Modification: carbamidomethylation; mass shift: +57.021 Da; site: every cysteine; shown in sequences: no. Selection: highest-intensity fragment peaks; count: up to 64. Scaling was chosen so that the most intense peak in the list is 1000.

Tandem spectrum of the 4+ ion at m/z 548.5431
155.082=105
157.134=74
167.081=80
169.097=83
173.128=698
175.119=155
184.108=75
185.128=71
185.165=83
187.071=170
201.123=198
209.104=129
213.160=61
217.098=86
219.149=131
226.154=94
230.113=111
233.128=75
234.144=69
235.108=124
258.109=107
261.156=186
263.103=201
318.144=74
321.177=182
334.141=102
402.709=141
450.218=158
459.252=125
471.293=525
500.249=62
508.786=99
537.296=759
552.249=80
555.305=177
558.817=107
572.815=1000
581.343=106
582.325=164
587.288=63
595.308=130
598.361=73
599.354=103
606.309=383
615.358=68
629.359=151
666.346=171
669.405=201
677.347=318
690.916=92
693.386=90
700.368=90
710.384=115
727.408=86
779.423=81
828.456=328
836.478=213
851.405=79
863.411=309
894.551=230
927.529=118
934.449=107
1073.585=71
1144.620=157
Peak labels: y2 = 234.144, y3 = 321.177, y4 = 450.218, y6 = 606.309, y7 = 677.347, y9 = 863.411, y10 = 934.449, b2 = 209.104, b8^2 = 402.709, b9^2 = 459.252, b10^2 = 508.786, b11 = 1073.585, b11^2 = 537.296, b12 = 1144.620, b12^2 = 572.815, b13^2 = 629.359, b15^2 = 693.386, y4-17^2 = 217.098, AGE internal = 258.109
Sequences that fit: {"HAGVRPADLVGAIAGEAGVESSK": "firm, 99%"}
Mods: none
Molecular formula: C93H155N29O32
Mass error: +1.8 ppm
Intensity explained: 41%
Cleavages seen: 14 of 22
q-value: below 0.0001
Measured neutral mass: 2190.143 Da
Order not shown by the fragments: H1-A2, G3-D8, G18-V19, S22-K23
Probably co-isolated: SIGPYSLVTQQPLGGK/3 at m/z 548.97, with b2 = 201.123, y3 = 261.156, y5 = 471.293, y6 = 599.354, y7 = 727.408, y8 = 828.456, y9 = 927.529

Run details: Source species: Myxococcus xanthus DK 1622. Recorded for this sample: strain: DK1622 derivative. Cleaved with trypsin. Measured on Q Exactive.